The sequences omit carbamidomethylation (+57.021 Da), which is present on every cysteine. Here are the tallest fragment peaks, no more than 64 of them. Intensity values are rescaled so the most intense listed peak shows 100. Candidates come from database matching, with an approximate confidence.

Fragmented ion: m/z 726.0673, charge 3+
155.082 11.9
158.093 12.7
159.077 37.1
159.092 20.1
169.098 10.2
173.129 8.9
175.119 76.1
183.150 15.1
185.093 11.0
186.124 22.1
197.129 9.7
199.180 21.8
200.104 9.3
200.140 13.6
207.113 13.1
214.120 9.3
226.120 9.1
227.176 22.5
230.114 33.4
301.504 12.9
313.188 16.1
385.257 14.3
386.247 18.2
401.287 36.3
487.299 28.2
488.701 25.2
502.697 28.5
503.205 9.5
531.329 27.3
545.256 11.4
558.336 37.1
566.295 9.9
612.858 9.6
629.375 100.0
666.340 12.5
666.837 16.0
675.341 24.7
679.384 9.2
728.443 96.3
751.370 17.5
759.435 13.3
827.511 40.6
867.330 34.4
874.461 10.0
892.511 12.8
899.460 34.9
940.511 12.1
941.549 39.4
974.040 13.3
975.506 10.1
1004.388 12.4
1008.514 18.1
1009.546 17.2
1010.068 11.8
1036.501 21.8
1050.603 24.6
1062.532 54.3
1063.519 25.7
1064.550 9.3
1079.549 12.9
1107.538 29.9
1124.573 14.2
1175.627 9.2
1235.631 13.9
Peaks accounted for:
- 175.12: y1 +R
- 487.30: y5
- 558.34: y6 +A
- 629.38: y7 +A
- 728.44: y8 +V
- 827.51: y9 +V
- 941.55: y10 +N
- 892.51: y17++
- 974.04: y18++ +Y
- 159.08: b2 +SA
- 230.11: b3 +A
- 1036.50: b9
- 1107.54: b10 +A
- 1235.63: b11 +K
- 675.34: b12++ +N
- 158.09: y1-NH3
- 666.34: b12-H2O++
- 666.84: b12-NH3++
- 1008.51: a9
- 1079.55: a10
- 186.12: internal NV-CO
- 200.10: internal AAG
- 200.14: internal AK
- 214.12: internal NV
- 313.19: internal NVV
- 159.09: immonium W
Interpretation: SAAYAMRWVAKNVVAAGLAAR (99%)
Modified residues: none; Formula: C97H158N30O25S; Precursor error: +3.0 ppm; Intensity explained: 54%; Cleavages seen: 12 of 20; Observed mass: 2175.180 Da

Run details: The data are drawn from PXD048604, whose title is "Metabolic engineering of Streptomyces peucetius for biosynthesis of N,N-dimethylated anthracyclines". Species of origin: Streptomyces peucetius subsp. caesius. Protein cleavage by trypsin. Fragmentation: HCD; instrument: Q Exactive HF.